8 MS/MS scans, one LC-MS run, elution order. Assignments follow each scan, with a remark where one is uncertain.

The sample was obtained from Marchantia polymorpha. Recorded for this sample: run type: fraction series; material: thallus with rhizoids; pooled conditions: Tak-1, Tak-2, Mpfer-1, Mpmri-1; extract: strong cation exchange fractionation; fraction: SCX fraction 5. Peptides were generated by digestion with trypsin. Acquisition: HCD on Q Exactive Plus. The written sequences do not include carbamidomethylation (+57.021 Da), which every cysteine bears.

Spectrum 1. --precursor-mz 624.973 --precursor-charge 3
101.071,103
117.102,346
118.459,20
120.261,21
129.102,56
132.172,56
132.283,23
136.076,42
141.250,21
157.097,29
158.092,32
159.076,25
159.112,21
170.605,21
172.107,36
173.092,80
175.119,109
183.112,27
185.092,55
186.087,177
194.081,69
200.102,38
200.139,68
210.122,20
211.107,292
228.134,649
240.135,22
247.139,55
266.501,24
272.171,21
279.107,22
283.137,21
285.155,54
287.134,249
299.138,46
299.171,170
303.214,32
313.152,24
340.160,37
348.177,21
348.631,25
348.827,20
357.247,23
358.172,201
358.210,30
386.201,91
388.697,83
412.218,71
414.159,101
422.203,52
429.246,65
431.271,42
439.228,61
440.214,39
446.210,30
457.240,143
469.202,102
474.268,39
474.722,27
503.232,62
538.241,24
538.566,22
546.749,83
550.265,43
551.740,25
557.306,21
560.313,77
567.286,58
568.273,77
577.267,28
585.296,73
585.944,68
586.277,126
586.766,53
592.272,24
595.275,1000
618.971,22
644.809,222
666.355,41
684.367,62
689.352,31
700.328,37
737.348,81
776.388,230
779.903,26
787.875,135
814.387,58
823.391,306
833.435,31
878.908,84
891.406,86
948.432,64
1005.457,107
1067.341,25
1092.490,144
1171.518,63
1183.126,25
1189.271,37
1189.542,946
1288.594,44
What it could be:
1. VQATGQVPSGGN[+0.9840]SEEQKR - 99%
Elemental formula: C75H125N25O31 | Theoretical neutral mass: 1871.8973 Da
Identified fragments:
y1: 175.119
y2: 303.214
y3: 431.271
y4: 560.313
y5: 689.352
y6: 776.388
y6++: 388.697
y7++: 446.210
y8: 948.432
y8++: 474.722
y9: 1005.457
y9++: 503.232
y10: 1092.490
y10++: 546.749
y11: 1189.542
y11++: 595.275
y12++: 644.809
y14++: 737.348
y15++: 787.875
y16++: 823.391
b2: 228.134
b3: 299.171
b5: 457.240
b6: 585.296
b7: 684.367
y1-NH3: 158.092
y11-NH3++: 586.766
y13-NH3++: 700.328
y16-H2O++: 814.387
y17-NH3++: 878.908
b2-H2O: 210.122
b2-NH3: 211.107
b5-H2O: 439.228
b5-NH3: 440.214
b6-H2O: 567.286
b6-NH3: 568.273
b7-H2O: 666.355
a2: 200.139
a5: 429.246
a6: 557.306
parent-H2O+++: 618.971
internal-PS-CO: 157.097
internal-TG: 159.076
internal-QA-CO: 172.107
internal-AT: 173.092
internal-PS: 185.092
internal-GQ: 186.087
internal-QA: 200.102
internal-GQV: 285.155
internal-TGQ: 287.134
internal-QATG: 358.172
internal-EQK: 386.201
internal-QVPS: 412.218
internal-PSGGN[+0.9840]: 414.159
immonium Q: 101.071

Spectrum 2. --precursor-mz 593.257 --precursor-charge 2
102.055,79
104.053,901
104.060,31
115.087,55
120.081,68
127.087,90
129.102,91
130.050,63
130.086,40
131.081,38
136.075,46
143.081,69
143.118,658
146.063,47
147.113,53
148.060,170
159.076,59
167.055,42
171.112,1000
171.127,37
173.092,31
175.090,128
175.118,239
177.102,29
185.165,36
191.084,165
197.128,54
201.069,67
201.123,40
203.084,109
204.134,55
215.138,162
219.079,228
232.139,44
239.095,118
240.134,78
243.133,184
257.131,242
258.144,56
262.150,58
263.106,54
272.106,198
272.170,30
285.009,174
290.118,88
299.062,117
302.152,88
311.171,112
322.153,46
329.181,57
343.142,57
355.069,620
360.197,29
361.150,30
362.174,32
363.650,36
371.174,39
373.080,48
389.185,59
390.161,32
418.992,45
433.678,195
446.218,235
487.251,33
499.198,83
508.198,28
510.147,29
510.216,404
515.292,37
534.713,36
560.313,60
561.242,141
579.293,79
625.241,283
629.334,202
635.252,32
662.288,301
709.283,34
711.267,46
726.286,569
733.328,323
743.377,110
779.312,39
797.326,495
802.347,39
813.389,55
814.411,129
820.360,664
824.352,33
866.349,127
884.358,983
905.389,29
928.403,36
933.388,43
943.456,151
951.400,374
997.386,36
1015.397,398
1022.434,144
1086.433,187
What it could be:
1. VAMSATDGMM[+15.9949]R - 95%
2. VAMSATDGM[+15.9949]MR - 5%
These differ only in where the modification sits.
Elemental formula: C45H80N14O17S3 | Theoretical neutral mass: 1184.4988 Da | Protein match: ATP synthase subunit beta, chloroplastic (atpB, P06284) | Residues: 75-85 | Species: Marchantia polymorpha
Identified fragments under the best match:
y1: 175.118
y2: 322.153
y4: 510.216
y5: 625.241
y6: 726.286
y6++: 363.650
y7: 797.326
y8: 884.358
y9: 1015.397
y9++: 508.198
y10: 1086.433
b2: 171.112
b3: 302.152
b4: 389.185
y4-CH4SO: 446.218
y5-CH4SO: 561.242
y6-CH4SO: 662.288
y7-CH4SO: 733.328
y7-H2O: 779.312
y7-H2O++: 390.161
y8-CH4SO: 820.360
y8-H2O: 866.349
y8-H2O++: 433.678
y9-CH4SO: 951.400
y9-H2O: 997.386
y9-H2O++: 499.198
y10-CH4SO: 1022.434
y10-H2O++: 534.713
b4-H2O: 371.174
a2: 143.118
internal-SA-CO: 131.081
internal-SA: 159.076
internal-AT: 173.092
internal-AM-CO: 175.090
internal-MS-CO: 191.084
internal-MS-H2O: 201.069
internal-AM: 203.084
internal-MS: 219.079
internal-AMS-H2O: 272.106
internal-AMS: 290.118
immonium M: 104.053

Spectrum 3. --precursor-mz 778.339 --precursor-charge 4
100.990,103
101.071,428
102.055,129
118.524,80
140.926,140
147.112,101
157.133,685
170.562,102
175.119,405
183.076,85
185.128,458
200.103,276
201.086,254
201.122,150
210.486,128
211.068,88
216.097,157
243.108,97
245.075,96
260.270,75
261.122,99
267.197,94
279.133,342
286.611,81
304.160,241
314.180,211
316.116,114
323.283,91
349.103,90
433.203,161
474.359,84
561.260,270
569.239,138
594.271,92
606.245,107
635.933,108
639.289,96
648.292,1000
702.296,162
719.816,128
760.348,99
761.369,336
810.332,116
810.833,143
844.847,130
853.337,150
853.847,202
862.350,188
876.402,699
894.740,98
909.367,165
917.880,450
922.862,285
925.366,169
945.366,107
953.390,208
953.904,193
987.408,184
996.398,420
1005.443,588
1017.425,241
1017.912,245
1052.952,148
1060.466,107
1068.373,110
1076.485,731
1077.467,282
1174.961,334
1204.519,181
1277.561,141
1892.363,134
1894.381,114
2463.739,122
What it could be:
1. AIDDSEEKKGDDSDNSQAQAEDLSQEER at M+1 - 99%
Elemental formula: C121H193N37O59 | Theoretical neutral mass: 3108.3239 Da
Identified fragments:
y1: 175.119
y2: 304.160
y3: 433.203
y4: 561.260
y5: 648.292
y6: 761.369
y7: 876.402
y8: 1005.443
y9: 1076.485
b2: 185.128
b15++: 810.332
b16++: 853.847
b17++: 917.880
b18++: 953.390
b18+++: 635.933
b19++: 1017.425
b20++: 1052.952
b20+++: 702.296
b16-H2O++: 844.847
b17-NH3++: 909.367
a2: 157.133
internal-AE-H2O: 183.076
internal-QA: 200.103
internal-AE: 201.086
internal-LS: 201.122
internal-SQ: 216.097
internal-ED: 245.075
immonium Q: 101.071
immonium E: 102.055
b15++ 13C: 810.833

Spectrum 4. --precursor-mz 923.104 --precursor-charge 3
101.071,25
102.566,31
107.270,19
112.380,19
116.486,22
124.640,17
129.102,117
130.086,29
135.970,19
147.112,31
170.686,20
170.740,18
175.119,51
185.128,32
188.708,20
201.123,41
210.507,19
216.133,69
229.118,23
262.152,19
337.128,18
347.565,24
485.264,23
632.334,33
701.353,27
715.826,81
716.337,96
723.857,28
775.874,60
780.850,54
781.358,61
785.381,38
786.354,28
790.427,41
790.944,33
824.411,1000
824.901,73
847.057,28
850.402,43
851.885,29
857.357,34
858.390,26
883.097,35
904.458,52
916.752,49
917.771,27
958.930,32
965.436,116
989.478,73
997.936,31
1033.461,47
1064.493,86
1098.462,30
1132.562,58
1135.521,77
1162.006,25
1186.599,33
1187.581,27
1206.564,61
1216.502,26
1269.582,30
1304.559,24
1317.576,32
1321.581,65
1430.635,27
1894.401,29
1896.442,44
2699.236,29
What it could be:
1. VETNKEAGEEETKDAAVDTEMQVSR at M+1 - 90%
Elemental formula: C111H184N32O48S | Theoretical neutral mass: 2765.2661 Da
Identified fragments:
y1: 175.119
y2: 262.152
y7: 850.402
y8: 965.436
y9: 1064.493
y10: 1135.521
y11: 1206.564
y12: 1321.581
y14++: 775.874
y18++: 997.936
y19++: 1033.461
y23++: 1269.582
b2: 229.118
b6: 701.353
b11: 1216.502
b12: 1317.576
b14++: 780.850
b16++: 851.885
b18++: 958.930
y12-NH3: 1304.559
y13-H2O++: 716.337
a2: 201.123
parent-H2O+++: 916.752
immonium Q: 101.071
b14++ 13C: 781.358

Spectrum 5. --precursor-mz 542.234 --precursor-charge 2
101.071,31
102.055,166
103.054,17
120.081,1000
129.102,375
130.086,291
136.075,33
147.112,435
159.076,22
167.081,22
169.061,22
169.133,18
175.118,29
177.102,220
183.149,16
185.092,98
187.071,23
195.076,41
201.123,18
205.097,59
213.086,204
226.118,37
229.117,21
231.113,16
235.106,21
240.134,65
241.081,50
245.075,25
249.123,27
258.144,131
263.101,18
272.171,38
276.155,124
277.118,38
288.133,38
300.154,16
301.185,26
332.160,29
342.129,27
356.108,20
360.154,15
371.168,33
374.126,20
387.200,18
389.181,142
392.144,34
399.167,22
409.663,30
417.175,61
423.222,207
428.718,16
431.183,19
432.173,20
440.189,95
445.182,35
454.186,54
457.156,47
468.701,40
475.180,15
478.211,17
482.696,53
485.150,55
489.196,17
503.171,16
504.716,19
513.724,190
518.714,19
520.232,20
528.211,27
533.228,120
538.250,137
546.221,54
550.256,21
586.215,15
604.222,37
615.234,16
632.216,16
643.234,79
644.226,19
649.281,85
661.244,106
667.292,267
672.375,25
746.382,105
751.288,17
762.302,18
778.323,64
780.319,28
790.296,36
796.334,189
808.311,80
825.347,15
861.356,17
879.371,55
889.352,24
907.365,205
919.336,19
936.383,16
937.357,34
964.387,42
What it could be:
1. GFT[-18.0106]EEDFEK - 90%
Elemental formula: C49H66N10O18 | Theoretical neutral mass: 1082.4557 Da | Protein match: Serine hydroxymethyltransferase (AXG93_3384s1220, A0A176WEH5) | Residues: 447-455 | Species: Marchantia polymorpha
Identified fragments:
y1: 147.112
y2: 276.155
y3: 423.222
y4: 538.250
y5: 667.292
y6: 796.334
y7: 879.371
y7++: 440.189
y8++: 513.724
b2: 205.097
b3: 288.133
b4: 417.175
b5: 546.221
b6: 661.244
b7: 808.311
b8: 937.357
y1-H2O: 129.102
y1-NH3: 130.086
y2-H2O: 258.144
y5-H2O: 649.281
y6-H2O: 778.323
y7-H2O: 861.356
y7-H2O++: 431.183
y8-H2O++: 504.716
b4-H2O: 399.167
b5-H2O: 528.211
b6-H2O: 643.234
b7-H2O: 790.296
b8-H2O: 919.336
a2: 177.102
a4: 389.181
a7: 780.319
parent-H2O++: 533.228
internal-T[-18.0106]E-CO: 185.092
internal-T[-18.0106]E-H2O: 195.076
internal-T[-18.0106]E: 213.086
internal-FT[-18.0106]: 231.113
internal-DF-CO: 235.106
internal-ED: 245.075
internal-FE-CO: 249.123
internal-DF: 263.101
internal-FE: 277.118
internal-T[-18.0106]EE: 342.129
internal-FT[-18.0106]E: 360.154
internal-EDF: 392.144
internal-T[-18.0106]EED: 457.156
internal-FT[-18.0106]EE: 489.196
immonium E: 102.055
immonium F: 120.081

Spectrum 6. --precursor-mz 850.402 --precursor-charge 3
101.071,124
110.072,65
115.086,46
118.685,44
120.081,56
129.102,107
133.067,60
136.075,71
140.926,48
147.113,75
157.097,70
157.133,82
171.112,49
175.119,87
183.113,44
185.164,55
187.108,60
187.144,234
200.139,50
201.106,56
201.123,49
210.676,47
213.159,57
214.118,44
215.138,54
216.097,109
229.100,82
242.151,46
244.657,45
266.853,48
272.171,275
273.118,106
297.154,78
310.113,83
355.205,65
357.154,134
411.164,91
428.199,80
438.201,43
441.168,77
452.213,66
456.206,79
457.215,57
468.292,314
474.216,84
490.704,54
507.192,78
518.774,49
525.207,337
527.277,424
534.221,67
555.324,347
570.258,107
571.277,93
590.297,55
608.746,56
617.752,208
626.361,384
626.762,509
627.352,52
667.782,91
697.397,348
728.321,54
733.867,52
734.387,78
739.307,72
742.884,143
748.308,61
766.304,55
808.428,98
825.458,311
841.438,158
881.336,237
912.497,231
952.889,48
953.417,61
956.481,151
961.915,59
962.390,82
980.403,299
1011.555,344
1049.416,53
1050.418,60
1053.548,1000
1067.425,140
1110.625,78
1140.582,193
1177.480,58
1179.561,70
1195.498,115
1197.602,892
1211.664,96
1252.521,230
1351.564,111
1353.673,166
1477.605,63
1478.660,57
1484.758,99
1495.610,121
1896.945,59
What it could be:
1. DGHTNPGSDVSQGVGSPMQAASPVPR at M+1 - 99%
Elemental formula: C104H166N34O39S | Theoretical neutral mass: 2547.1772 Da | Protein match: Transcriptional corepressor LEUNIG (Mp_1g15050, A0AAF6AQC0) | Residues: 107-132 | Species: Marchantia polymorpha
Identified fragments:
y1: 175.119
y2: 272.171
y4: 468.292
y5: 555.324
y6: 626.361
y7: 697.397
y8: 825.458
y10: 1053.548
y10++: 527.277
y11: 1140.582
y12: 1197.602
b3: 310.113
b4: 411.164
b5: 525.207
b8: 766.304
b9: 881.336
b9++: 441.168
b10: 980.403
b10++: 490.704
b11: 1067.425
b11++: 534.221
b12: 1195.498
b13: 1252.521
b13++: 626.762
b20++: 961.915
y8-NH3: 808.428
y12-H2O++: 590.297
y24-H2O++: 1179.561
b5-H2O: 507.192
b8-H2O: 748.308
b10-H2O: 962.390
b11-H2O: 1049.416
b11-NH3: 1050.418
b12-H2O: 1177.480
b13-H2O++: 617.752
b14-NH3++: 667.782
internal-GV-CO: 129.102
internal-GV: 157.097
internal-VS: 187.108
internal-PM-CO: 201.106
internal-GVG: 214.118
internal-TN: 216.097
internal-PM: 229.100
internal-SQG: 273.118
internal-PGSDV: 456.206
immonium Q: 101.071
immonium H: 110.072

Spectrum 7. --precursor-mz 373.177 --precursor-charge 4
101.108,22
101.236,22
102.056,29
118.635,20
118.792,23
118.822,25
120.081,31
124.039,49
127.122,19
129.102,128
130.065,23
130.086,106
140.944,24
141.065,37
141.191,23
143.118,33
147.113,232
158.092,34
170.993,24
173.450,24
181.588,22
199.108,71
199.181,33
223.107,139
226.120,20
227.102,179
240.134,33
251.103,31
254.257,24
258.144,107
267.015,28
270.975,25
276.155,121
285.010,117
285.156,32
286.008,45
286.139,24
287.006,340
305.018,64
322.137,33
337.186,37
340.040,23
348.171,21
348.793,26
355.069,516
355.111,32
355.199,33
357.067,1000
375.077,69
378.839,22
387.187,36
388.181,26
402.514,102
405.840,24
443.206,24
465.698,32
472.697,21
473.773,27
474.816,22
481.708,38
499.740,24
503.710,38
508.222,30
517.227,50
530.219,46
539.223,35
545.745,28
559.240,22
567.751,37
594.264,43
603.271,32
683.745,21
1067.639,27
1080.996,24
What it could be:
1. NAVATASIFTAEEK plus a calcium ion in place of two protons (+37.947 Da), site not determined - 40%
2. other - 60%
Identified fragments:
y1: 147.113
y2: 276.155
y8++: 481.708
y9++: 517.227
y10++: 567.751
y11++: 603.271
b3: 285.156
y1-H2O: 129.102
y1-NH3: 130.086
y2-H2O: 258.144
y9-H2O++: 508.222
y10-NH3++: 559.240
y11-H2O++: 594.264
a2: 158.092
immonium K: 101.108
immonium E: 102.056
immonium F: 120.081

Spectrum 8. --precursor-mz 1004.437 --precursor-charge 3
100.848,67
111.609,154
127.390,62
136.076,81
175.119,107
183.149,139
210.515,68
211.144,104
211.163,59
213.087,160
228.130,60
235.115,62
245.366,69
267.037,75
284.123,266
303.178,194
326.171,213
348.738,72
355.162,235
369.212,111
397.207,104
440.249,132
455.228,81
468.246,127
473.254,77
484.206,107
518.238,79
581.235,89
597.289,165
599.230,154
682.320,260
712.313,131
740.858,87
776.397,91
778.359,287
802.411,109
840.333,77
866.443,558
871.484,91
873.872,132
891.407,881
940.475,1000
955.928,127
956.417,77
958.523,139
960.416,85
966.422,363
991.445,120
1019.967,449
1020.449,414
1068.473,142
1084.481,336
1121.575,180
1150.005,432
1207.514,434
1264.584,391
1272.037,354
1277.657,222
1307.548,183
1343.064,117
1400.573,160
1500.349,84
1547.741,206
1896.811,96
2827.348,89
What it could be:
1. LPDAAEDMEGAEPEGPHPVTESSMTEQR at M+1 - 99%
Elemental formula: C123H192N34O50S2 | Theoretical neutral mass: 3009.2968 Da
Identified fragments:
y1: 175.119
y2: 303.178
y8++: 484.206
y9: 1068.473
y11: 1264.584
y14++: 778.359
y16++: 891.407
y17++: 955.928
y18++: 991.445
y19++: 1019.967
y20++: 1084.481
y21++: 1150.005
y22++: 1207.514
y23++: 1272.037
y24++: 1307.548
y25++: 1343.064
y26++: 1400.573
b2: 211.144
b3: 326.171
b4: 397.207
b5: 468.246
b6: 597.289
b7: 712.313
b17++: 873.872
a2: 183.149
a4: 369.212
a5: 440.249
internal-PD: 213.087
internal-PDA: 284.123
internal-PDAA: 355.162
internal-PEGPH: 518.238
internal-PDAAED: 599.230